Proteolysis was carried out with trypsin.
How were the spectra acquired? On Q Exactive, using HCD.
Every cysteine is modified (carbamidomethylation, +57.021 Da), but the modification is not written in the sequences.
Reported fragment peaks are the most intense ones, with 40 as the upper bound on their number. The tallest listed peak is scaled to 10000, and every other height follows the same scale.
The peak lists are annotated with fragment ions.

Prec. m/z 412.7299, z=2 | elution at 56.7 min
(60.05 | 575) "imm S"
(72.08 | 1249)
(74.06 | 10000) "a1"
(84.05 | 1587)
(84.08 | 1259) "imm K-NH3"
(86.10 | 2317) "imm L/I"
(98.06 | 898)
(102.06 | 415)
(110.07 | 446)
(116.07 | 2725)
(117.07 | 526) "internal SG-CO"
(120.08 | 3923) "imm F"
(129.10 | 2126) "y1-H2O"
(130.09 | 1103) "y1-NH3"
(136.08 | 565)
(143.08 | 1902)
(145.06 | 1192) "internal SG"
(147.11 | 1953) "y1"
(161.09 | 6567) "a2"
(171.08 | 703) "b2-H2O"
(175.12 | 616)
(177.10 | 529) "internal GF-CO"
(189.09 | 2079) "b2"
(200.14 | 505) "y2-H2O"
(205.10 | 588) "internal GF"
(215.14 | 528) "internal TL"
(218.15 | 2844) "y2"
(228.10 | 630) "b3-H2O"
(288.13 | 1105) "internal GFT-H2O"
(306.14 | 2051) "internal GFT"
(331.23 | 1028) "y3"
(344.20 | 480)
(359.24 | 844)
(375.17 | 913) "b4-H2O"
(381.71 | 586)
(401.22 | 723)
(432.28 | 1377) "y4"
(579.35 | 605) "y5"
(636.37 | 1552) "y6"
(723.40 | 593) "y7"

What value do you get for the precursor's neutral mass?
Subtract 1.00728 from the m/z and multiply the result by 2: 823.445 Da.

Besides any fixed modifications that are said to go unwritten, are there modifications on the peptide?
No, there is none to report.

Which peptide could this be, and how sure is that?
TSGFTLAK (firm, 99%)